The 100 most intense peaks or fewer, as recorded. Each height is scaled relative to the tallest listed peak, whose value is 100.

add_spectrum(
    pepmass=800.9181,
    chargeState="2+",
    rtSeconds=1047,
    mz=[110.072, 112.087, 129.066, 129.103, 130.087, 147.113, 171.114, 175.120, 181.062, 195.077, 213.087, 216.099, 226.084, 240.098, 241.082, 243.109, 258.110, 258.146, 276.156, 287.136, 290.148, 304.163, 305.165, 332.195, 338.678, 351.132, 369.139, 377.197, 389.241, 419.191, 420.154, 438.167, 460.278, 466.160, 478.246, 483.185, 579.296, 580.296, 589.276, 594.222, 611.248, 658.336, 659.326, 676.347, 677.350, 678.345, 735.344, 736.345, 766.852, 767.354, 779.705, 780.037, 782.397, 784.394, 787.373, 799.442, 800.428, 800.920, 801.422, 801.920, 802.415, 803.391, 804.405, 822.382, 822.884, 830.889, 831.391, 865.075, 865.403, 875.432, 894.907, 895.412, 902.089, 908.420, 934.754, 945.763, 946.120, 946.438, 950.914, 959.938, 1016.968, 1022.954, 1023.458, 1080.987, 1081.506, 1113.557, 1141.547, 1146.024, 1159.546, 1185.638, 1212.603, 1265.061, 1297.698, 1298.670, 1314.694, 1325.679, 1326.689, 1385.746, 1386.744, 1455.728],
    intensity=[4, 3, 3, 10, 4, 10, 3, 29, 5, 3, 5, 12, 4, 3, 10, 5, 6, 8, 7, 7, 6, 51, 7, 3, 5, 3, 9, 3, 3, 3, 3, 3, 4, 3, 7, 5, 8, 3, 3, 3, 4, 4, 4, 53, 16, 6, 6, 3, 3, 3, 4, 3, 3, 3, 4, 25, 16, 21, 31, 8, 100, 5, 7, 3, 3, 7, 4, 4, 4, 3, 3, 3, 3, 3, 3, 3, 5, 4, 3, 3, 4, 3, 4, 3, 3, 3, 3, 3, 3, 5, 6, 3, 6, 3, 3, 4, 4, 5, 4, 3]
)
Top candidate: SQAESSGRPQIAIEK, 0.99
PTMs: none | Formula: C66H113N21O25 | Theoretical neutral mass: 1599.8216 Da | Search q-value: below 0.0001 | Precursor neutral mass: 1599.822 Da | Order taken from the database: S1-Q2, E4-I11
Ions assigned:
| m/z | ion |
|---|---|
| 147.11 | y1 +K |
| 276.16 | y2 +E |
| 389.24 | y3 +I |
| 460.28 | y4 +A |
| 1314.69 | y12 |
| 1385.75 | y13 +A |
| 216.10 | b2 +SQ |
| 287.14 | b3 +A |
| 1212.60 | b12 |
| 1325.68 | b13 +I |
| 129.10 | y1-H2O |
| 130.09 | y1-NH3 |
| 258.15 | y2-H2O |
| 1297.70 | a13 |
| 800.92 | precursor 2+ |
| 112.09 | imm R-NH3 |
| 801.42 | precursor 2+ M+1 |
| 801.92 | precursor 2+ M+2 |
| 1326.69 | b13 M+1 |
| 1386.74 | y13 M+1 |

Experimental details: The proteins were cleaved with trypsin. Spectra were acquired by HCD fragmentation.